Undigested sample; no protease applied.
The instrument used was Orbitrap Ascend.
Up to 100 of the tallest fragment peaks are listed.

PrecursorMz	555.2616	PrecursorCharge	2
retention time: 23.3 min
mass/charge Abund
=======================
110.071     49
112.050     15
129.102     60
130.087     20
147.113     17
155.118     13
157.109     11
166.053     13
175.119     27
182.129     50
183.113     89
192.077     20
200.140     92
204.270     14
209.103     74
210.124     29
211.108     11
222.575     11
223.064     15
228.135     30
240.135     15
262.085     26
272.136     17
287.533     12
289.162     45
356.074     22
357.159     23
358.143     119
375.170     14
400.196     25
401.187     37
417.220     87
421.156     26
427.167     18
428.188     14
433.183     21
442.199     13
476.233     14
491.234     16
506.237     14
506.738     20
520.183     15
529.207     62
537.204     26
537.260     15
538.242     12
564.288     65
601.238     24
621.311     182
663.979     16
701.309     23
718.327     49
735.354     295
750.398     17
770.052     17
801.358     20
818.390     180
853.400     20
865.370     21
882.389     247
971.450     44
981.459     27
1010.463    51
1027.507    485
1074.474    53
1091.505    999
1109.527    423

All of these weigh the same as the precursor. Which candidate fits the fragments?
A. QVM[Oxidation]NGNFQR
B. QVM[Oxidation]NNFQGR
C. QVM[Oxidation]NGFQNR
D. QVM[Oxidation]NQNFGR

C: QVM[Oxidation]NGFQNR. How many b and y ions match? 9 for A, 8 for B, 11 for C and 8 for D.

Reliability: 99%
Ion assignments:
- 157.11: y(1)-H2O
- 175.12: y(1)
- 200.14: a(2)
- 210.12: b(2)-H2O
- 211.11: b(2)-NH3
- 228.14: b(2)
- 272.14: y(2)-NH3
- 289.16: y(2)
- 357.16: b(3)-H2O
- 358.14: b(3)-NH3
- 375.17: b(3)
- 400.20: y(3)-NH3
- 417.22: y(3)
- 433.18: y(7)-NH3^2
- 491.23: y(8)^2
- 529.21: b(5)-NH3
- 564.29: y(4)
- 621.31: y(5)
- 718.33: y(6)-NH3
- 735.35: y(6)
- 818.39: y(7)-CH4SO
- 865.37: y(7)-NH3
- 882.39: y(7)
- 981.46: y(8)